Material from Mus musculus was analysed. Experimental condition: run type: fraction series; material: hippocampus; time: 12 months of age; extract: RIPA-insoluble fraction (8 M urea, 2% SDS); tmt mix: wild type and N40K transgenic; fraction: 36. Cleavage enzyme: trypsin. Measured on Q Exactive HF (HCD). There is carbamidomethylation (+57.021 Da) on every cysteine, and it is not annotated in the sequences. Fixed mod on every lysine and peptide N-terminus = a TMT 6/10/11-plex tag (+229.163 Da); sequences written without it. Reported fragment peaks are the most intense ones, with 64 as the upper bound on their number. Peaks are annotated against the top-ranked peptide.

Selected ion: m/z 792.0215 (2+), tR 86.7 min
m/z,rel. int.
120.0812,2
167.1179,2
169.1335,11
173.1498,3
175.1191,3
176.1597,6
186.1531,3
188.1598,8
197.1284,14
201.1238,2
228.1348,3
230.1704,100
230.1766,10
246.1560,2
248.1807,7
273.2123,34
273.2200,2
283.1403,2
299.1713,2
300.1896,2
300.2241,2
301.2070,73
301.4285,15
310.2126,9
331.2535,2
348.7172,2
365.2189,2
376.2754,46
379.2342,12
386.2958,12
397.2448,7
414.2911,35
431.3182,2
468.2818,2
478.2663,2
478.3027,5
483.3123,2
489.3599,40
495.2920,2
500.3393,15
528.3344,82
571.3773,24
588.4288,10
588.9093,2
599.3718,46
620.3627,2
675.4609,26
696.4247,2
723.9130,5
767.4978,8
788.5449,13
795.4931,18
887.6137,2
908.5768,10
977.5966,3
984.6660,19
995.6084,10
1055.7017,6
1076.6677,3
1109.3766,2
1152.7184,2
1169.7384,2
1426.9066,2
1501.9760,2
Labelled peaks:
| m/z | ion |
|---|---|
| 376.2754 | y1+ +K |
| 489.3599 | y2+ +L |
| 588.4288 | y3+ +V |
| 675.4609 | y4+ +S |
| 788.5449 | y5+ +L |
| 887.6137 | y6+ +V |
| 984.6660 | y7+ +P |
| 1055.7017 | y8+ +A |
| 1169.7384 | y9+ +N |
| 301.2070 | b1+ +A |
| 414.2911 | b2+ +L |
| 528.3344 | b3+ +N |
| 599.3718 | b4+ +A |
| 696.4247 | b5+ +P |
| 795.4931 | b6+ +V |
| 908.5768 | b7+ +L |
| 995.6084 | b8+ +S |
| 1152.7184 | y9-NH3+ |
| 977.5966 | b8-H2O+ |
| 1076.6677 | b9-H2O+ |
| 273.2123 | a1+ |
| 386.2958 | a2+ |
| 500.3393 | a3+ |
| 571.3773 | a4+ |
| 767.4978 | a6+ |
| 169.1335 | int. PV-CO |
| 197.1284 | int. PV |
| 201.1238 | int. LS |
| 228.1348 | int. LN |
| 283.1403 | int. NAP |
| 299.1713 | int. LNA |
| 300.1896 | int. VLS |
| 310.2126 | int. PVL |
| 397.2448 | int. PVLS |
| 230.1704 | intact tag |
ID: ALNAPVLSVLK (prob. 0.99)
Formula: C68[13C]8H133N15[15N]2O18
Error: +3.8 ppm
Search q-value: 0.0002